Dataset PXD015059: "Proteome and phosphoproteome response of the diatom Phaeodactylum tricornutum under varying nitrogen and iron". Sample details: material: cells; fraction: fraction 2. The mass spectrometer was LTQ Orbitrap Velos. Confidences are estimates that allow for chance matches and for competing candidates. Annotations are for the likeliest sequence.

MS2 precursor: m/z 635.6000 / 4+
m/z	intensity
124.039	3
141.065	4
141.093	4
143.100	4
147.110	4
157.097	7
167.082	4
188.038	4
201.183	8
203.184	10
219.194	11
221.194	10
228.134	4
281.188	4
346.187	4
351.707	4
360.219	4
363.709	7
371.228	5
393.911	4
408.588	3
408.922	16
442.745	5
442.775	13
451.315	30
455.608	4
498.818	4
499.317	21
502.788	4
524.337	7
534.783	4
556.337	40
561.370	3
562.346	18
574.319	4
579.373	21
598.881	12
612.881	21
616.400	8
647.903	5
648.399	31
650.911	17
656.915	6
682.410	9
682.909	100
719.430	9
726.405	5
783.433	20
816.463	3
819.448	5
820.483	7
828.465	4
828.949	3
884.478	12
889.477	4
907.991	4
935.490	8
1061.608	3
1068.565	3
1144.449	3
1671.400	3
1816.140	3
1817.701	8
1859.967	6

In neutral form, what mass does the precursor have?
First m/z − 1.00728, then × 4: 2538.371 Da.

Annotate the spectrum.
y1 +K(+304.21) 451.32; y2 +Q 579.37; y3 +M(+15.99) 726.41; y3++ 363.71; y4 +G 783.43; y5 +T 884.48; y5++ 442.75; b2++ +(+304.21)-M(+15.99)K(+304.21) 442.78; b3++ +I 499.32; b4++ +N 556.34; b5++ +I 612.88; b6++ +A 648.40; b9++ +C(+57.02)P(+15.99)S 828.47; y2-H2O 561.37; y2-NH3 562.35; y4-CH4SO 719.43; y5-CH4SO 820.48; b9-H2O++ 819.45; int. IN 228.13

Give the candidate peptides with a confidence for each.
(+304.21)-M(+15.99)K(+304.21)INIAC(+57.02)P(+15.99)STGM(+15.99)QK(+304.21) [0.99]

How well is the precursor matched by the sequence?
A theoretical m/z of 635.6007 puts the error at -1.1 ppm.

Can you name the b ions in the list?
b2, b3, b4, b5, b6 and b9.